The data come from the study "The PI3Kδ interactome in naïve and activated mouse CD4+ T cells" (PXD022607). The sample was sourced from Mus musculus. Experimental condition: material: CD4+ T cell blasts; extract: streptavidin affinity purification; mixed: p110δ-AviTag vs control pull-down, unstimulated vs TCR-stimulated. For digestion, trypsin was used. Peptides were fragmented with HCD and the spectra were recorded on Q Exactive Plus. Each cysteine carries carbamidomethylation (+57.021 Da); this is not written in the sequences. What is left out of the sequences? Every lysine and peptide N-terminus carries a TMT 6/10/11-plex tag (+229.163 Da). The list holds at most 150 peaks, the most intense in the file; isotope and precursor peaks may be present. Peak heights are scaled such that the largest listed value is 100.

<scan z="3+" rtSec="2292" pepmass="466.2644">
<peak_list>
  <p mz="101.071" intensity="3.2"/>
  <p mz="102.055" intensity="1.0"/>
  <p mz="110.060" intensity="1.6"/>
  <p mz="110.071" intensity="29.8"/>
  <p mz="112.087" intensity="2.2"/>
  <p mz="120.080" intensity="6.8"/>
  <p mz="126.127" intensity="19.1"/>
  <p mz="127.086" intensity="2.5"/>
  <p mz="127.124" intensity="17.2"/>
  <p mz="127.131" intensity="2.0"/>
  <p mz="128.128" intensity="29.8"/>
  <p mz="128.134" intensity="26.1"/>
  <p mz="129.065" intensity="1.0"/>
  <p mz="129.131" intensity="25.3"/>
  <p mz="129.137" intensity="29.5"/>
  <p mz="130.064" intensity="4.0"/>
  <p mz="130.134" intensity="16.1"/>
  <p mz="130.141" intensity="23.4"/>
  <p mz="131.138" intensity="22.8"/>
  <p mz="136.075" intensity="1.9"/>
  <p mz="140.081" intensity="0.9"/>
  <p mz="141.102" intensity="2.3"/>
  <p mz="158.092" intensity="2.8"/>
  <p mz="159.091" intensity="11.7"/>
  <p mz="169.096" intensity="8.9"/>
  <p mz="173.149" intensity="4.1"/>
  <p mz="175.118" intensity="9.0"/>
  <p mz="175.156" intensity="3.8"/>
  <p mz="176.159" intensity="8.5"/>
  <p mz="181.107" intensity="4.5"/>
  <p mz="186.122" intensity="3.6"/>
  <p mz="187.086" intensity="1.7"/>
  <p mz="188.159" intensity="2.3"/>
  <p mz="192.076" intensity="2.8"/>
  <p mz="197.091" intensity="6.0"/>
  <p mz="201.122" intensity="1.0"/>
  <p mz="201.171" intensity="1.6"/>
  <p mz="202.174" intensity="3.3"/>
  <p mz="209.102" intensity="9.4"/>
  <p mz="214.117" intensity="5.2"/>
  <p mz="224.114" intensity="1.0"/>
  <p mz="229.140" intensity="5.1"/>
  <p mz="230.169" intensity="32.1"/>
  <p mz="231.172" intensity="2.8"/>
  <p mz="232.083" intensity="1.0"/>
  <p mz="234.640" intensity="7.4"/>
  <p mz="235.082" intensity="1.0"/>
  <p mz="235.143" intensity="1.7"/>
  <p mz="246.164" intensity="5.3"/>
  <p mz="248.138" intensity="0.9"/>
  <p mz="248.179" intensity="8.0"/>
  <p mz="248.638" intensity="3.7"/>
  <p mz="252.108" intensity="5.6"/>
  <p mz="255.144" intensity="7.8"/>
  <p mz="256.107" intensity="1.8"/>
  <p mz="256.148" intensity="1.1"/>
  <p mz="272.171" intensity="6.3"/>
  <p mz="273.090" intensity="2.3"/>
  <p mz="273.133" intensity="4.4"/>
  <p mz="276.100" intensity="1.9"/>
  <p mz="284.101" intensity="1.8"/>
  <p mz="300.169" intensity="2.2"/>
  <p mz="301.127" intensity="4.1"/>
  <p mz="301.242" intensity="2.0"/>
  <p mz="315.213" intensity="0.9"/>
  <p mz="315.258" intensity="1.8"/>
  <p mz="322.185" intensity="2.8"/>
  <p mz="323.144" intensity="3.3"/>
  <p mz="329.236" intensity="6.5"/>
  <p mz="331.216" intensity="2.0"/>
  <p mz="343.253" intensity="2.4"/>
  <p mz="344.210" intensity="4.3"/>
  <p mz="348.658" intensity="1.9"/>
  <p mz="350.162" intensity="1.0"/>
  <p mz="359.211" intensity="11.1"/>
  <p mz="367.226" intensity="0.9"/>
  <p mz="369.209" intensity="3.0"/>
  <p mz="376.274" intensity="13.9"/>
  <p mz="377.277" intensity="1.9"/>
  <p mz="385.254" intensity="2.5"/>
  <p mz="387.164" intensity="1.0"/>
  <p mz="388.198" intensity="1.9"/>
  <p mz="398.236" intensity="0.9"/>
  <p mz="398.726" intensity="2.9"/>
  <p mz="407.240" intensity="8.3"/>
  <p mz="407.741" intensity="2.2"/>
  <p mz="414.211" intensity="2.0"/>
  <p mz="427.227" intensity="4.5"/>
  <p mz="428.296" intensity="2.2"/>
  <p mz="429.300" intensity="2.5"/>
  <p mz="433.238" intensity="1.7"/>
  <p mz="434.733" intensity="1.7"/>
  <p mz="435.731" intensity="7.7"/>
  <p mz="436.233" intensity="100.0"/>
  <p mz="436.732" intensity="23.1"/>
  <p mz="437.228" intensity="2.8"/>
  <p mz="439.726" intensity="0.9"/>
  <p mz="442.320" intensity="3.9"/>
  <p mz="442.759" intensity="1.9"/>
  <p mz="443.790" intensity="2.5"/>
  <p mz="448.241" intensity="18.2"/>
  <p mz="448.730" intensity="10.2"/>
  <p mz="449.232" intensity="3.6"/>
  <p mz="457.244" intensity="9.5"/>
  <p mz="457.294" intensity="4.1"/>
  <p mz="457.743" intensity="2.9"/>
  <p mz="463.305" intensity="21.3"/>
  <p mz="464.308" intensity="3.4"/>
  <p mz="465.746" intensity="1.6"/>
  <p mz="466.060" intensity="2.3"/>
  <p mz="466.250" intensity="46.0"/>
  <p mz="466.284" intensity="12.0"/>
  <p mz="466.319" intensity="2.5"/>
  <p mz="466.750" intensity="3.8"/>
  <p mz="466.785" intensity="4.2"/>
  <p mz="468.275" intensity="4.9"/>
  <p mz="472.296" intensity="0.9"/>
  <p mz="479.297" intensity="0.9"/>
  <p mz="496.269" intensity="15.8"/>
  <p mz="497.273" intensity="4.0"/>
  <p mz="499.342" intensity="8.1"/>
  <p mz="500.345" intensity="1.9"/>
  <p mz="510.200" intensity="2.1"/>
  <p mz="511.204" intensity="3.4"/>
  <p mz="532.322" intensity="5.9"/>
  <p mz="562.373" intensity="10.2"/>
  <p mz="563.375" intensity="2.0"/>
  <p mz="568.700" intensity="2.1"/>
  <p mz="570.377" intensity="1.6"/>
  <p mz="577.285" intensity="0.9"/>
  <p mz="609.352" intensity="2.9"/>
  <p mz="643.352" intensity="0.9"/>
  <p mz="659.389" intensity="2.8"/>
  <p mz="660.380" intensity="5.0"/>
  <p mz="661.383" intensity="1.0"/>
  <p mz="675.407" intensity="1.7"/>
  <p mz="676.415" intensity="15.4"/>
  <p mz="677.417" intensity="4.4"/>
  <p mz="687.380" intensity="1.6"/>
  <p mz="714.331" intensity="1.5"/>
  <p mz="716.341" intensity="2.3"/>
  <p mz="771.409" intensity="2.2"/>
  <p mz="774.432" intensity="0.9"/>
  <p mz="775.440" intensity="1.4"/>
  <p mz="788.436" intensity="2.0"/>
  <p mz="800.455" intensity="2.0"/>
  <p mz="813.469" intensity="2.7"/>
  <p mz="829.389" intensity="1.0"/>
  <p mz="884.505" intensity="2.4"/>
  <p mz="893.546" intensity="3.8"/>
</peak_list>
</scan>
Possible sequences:
1. EHLQQFLPR [99%]
Mods: only the fixed ones
Chemical formula: C61[13C]4H102N17[15N]O16
Calculated monoisotopic mass: 1395.7826 Da
Precursor error: -8.0 ppm
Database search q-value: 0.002
Species: Mus musculus
Stretches of unproven order: none
Peak labels: 175.12 -> y1, 272.17 -> y2, 385.25 -> y3, 532.32 -> y4, 660.38 -> y5, 788.44 -> y6, 359.21 -> b1, 496.27 -> b2, 248.64 -> b2 2+, 609.35 -> b3, 369.21 -> b4 2+, 433.24 -> b5 2+, 158.09 -> y1-NH3, 255.14 -> y2-NH3, 643.35 -> y5-NH3, 771.41 -> y6-NH3, 331.22 -> a1, 468.28 -> a2, 101.07 -> Imm-Q, 102.06 -> Imm-E, 110.07 -> Imm-H, 112.09 -> Imm-R-NH3, 120.08 -> Imm-F, 230.17 -> whole tag, 126.13 -> reporter ion, 127.12 -> reporter ion, 127.13 -> reporter ion, 128.13 -> reporter ion, 128.13 -> reporter ion, 129.13 -> reporter ion, 129.14 -> reporter ion, 130.13 -> reporter ion, 130.14 -> reporter ion, 131.14 -> reporter ion, 231.17 -> whole tag 13C, 256.15 -> y2-NH3 13C, 497.27 -> b2 13C, 661.38 -> y5 13C